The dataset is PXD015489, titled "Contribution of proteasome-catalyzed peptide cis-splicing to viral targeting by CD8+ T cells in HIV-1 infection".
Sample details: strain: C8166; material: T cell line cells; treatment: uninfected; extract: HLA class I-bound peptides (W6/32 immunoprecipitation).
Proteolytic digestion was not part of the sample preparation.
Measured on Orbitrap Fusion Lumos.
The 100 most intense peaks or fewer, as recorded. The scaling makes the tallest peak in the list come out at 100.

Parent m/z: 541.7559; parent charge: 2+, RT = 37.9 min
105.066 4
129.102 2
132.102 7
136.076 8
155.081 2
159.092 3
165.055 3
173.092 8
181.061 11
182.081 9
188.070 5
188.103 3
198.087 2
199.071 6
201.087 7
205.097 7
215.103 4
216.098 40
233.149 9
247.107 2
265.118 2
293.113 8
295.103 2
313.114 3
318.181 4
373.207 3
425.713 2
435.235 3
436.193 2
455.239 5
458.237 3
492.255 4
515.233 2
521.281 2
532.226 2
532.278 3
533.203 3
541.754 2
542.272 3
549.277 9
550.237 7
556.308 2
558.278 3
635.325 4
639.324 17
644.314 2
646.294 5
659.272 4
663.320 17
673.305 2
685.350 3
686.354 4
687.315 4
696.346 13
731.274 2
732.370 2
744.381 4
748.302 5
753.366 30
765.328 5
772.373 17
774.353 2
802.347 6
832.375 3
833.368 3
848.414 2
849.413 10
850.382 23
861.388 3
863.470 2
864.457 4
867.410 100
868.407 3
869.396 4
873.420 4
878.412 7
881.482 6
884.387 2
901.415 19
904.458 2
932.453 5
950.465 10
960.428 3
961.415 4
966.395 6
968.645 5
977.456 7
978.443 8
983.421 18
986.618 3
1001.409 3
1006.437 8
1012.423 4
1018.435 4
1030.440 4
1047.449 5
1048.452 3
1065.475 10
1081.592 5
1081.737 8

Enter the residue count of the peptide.
The peptide has 10 residues.

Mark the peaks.
m/z 155.08: internal GP
m/z 159.09: Imm-W
m/z 188.10: a2
m/z 198.09: b2-H2O
m/z 199.07: b2-NH3
m/z 205.10: y1
m/z 216.10: b2
m/z 313.11: b3-NH3
m/z 318.18: y2
m/z 435.24: internal PSHL
m/z 455.24: y3
m/z 541.75: precursor++
m/z 639.32: y5
m/z 696.35: y6
m/z 748.30: b8-NH3
m/z 753.37: y7
m/z 765.33: b8
m/z 850.38: y8-NH3
m/z 861.39: b9-NH3
m/z 867.41: y8
m/z 868.41: y8 iso1
m/z 878.41: b9
m/z 977.46: y9-H2O
m/z 978.44: y9-NH3

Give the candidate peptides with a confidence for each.
SQNGGPSHLW, almost certain, 99%